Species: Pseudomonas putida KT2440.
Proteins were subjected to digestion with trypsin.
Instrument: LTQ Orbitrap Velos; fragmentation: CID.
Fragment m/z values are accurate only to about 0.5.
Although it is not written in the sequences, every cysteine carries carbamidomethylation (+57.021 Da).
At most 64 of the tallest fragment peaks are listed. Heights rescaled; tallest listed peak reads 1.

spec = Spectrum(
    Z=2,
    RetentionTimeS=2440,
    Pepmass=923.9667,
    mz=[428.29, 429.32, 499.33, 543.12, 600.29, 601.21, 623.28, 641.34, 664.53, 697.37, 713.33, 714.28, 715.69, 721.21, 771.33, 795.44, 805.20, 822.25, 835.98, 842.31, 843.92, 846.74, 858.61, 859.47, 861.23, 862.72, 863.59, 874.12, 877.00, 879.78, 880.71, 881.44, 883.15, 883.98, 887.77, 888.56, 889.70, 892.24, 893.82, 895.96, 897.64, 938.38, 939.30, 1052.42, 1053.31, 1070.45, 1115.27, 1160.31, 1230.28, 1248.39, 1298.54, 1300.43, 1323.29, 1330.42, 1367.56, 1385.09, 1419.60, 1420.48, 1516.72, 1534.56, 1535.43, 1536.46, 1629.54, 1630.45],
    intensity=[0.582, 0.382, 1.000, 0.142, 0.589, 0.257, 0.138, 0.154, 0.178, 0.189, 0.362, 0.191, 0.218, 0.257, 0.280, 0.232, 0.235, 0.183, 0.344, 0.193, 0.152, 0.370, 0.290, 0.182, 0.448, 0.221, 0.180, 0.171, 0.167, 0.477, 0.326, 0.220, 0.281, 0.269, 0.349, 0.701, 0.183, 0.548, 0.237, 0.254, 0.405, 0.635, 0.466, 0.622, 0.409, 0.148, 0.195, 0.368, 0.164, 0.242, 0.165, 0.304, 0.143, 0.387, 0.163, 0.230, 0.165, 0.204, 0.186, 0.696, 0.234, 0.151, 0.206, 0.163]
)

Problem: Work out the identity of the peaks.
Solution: 428.29 = y4 | 499.33 = y5 | 600.29 = y6 | 601.21 = y6 13C | 713.33 = y7 | 714.28 = y7 13C | 795.44 = b7 | 938.38 = y9 | 939.30 = y9 13C | 1052.42 = y10 | 1053.31 = y10 13C | 1230.28 = b11-17 | 1300.43 = y12 | 1330.42 = b12-18 | 1419.60 = b13 | 1516.72 = b14 | 1534.56 = y14 | 1535.43 = y14 13C | 1629.54 = b15 | 1630.45 = b15 13C

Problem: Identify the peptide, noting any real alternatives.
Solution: LQASM[Oxidation]TM[Oxidation]NPQLTAPIAK, 99%

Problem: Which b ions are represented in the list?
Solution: b7, b13, b14 and b15.

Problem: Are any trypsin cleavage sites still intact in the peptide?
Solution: No missed sites.